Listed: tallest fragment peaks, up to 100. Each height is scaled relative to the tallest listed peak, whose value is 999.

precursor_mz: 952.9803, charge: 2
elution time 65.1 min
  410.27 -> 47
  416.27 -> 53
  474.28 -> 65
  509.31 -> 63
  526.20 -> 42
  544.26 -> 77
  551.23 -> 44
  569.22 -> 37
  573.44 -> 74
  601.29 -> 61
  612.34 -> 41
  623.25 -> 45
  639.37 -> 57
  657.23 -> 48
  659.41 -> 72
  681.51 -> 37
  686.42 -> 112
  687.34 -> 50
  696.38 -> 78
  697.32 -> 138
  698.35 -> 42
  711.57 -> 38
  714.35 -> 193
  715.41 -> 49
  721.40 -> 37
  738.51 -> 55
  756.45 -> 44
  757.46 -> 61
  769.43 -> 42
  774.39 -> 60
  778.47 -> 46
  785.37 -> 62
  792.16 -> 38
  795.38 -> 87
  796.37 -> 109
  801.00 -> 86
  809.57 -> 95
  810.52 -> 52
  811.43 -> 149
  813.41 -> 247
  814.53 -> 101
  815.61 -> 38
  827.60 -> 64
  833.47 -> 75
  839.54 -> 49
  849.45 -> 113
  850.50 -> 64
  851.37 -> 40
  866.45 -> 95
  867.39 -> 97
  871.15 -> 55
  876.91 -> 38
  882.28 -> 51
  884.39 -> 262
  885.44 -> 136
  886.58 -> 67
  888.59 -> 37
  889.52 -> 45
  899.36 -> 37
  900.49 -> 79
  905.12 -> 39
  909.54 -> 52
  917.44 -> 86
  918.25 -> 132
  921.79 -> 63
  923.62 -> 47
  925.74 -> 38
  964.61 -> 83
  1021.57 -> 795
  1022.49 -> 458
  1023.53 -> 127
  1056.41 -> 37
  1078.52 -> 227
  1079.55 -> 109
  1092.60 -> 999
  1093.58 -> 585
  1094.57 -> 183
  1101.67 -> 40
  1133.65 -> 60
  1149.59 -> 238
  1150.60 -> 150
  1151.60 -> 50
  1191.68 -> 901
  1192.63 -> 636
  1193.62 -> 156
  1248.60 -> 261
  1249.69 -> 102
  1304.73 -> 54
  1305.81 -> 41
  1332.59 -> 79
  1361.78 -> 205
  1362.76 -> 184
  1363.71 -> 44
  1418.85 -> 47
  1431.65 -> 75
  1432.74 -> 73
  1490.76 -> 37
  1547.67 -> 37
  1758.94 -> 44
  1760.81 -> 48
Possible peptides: {"DD(cam)QQGIVAGDYIVDVLK": "toss-up, 60%", "D(cam)DQQGIVAGDYIVDVLK": "long shot, 10%"}
The site of the modification is ambiguous.
Observed mass: 1903.946 Da
Peak annotations (first sequence):
m/z 416.27: b_3
m/z 474.28: y_4
m/z 526.20: b_4-18
m/z 544.26: b_4
m/z 573.44: y_5
m/z 601.29: b_5
m/z 681.51: y_13(2+)
m/z 686.42: y_6
m/z 687.34: y_6 13C
m/z 696.38: b_6-18
m/z 697.32: b_6-17
m/z 698.35: b_6-17 13C
m/z 714.35: b_6
m/z 715.41: b_6 13C
m/z 785.37: a_7
m/z 795.38: b_7-18
m/z 796.37: b_7-17
m/z 809.57: y_15(2+)
m/z 813.41: b_7
m/z 814.53: b_7 13C
m/z 849.45: y_7
m/z 850.50: y_7 13C
m/z 866.45: b_8-18
m/z 867.39: b_8-17
m/z 884.39: b_8
m/z 885.44: b_8 13C
m/z 964.61: y_8
m/z 1021.57: y_9
m/z 1022.49: y_9 13C
m/z 1056.41: b_10
m/z 1092.60: y_10
m/z 1093.58: y_10 13C
m/z 1191.68: y_11
m/z 1192.63: y_11 13C
m/z 1304.73: y_12
m/z 1305.81: y_12 13C
m/z 1332.59: b_12
m/z 1361.78: y_13
m/z 1362.76: y_13 13C
m/z 1431.65: b_13
m/z 1432.74: b_13 13C
m/z 1758.94: b_16

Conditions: This sample is of Pseudomonas putida KT2440 origin. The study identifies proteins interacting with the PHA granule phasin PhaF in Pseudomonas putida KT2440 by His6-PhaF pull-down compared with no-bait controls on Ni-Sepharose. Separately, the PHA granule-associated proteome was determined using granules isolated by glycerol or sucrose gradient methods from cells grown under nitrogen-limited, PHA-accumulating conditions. Pull-down eluates or isolated PHA granules run briefly on SDS-PAGE, two gel slices trypsin-digested; nanoLC on Acclaim PepMap C18 (110 min gradient), LTQ-Orbitrap Velos positive mode, top-15 CID. Experimental condition: strain: KT2440; material: PHA granules; medium: M63 nitrogen-limited minimal medium with 15 mM sodium octanoate; time: 24 hours; extract: sucrose gradient granule isolation. Digestion enzyme: trypsin. Acquisition: CID on LTQ Orbitrap Velos. Fragment tolerance: 0.5 m/z.